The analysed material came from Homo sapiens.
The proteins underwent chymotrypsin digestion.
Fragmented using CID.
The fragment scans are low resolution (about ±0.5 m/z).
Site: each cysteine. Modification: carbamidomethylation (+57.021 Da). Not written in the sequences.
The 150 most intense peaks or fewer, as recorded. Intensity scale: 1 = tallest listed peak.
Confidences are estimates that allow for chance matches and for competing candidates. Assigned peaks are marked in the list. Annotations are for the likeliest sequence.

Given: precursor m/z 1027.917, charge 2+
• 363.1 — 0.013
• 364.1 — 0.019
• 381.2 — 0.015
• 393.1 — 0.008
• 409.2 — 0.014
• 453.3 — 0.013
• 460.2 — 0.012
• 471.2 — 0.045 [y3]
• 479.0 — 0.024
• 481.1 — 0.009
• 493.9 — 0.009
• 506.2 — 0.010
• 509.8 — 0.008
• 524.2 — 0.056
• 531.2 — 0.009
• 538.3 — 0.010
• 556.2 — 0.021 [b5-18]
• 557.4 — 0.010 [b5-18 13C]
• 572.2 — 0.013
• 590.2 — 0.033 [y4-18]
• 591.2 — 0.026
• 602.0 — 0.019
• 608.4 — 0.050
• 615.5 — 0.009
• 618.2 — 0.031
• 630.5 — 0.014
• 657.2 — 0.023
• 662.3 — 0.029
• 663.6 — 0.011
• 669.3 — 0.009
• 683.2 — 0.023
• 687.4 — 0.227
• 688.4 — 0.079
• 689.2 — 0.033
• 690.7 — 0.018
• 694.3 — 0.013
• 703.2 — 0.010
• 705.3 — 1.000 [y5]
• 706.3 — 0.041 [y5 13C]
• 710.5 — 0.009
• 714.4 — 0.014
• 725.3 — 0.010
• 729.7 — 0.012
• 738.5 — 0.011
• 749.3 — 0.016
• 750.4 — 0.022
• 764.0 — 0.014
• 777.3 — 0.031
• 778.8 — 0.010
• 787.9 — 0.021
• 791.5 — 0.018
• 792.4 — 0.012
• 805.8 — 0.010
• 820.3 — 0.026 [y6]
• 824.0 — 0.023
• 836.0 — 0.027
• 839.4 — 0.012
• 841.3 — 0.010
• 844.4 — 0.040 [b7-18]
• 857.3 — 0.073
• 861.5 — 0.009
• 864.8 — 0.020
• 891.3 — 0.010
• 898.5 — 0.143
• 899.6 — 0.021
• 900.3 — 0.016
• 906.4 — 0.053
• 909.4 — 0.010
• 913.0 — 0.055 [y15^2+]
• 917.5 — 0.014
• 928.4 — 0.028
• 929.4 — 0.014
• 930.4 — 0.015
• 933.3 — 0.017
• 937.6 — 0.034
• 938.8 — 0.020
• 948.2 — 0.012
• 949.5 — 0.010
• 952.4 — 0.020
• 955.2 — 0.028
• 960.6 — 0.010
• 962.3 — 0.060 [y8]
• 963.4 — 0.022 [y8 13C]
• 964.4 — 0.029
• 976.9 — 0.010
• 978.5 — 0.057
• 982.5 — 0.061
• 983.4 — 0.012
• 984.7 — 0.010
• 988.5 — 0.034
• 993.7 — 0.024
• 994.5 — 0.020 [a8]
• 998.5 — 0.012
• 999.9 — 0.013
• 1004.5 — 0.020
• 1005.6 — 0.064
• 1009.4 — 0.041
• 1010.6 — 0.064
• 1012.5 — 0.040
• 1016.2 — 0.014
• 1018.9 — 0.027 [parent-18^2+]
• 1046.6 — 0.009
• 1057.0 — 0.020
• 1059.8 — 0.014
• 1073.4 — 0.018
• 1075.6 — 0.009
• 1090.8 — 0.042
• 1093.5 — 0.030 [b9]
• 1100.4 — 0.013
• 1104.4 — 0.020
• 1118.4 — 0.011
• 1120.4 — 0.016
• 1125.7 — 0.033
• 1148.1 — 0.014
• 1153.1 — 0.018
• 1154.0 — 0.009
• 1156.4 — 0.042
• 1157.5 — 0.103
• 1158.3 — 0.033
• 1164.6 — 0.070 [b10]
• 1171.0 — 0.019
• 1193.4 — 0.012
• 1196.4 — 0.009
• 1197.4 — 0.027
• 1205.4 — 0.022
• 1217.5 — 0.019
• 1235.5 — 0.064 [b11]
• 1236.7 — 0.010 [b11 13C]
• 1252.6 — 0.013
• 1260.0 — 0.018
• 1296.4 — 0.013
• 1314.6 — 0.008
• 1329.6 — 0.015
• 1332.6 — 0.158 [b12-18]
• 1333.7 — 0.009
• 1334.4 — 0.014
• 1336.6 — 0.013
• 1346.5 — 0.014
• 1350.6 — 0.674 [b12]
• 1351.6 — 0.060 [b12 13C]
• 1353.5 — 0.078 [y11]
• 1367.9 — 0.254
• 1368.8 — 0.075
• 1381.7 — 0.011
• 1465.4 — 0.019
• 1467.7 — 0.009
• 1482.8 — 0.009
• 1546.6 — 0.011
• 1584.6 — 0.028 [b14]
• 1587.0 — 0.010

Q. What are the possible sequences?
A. ETTLEKCCAAADPHECY - 99%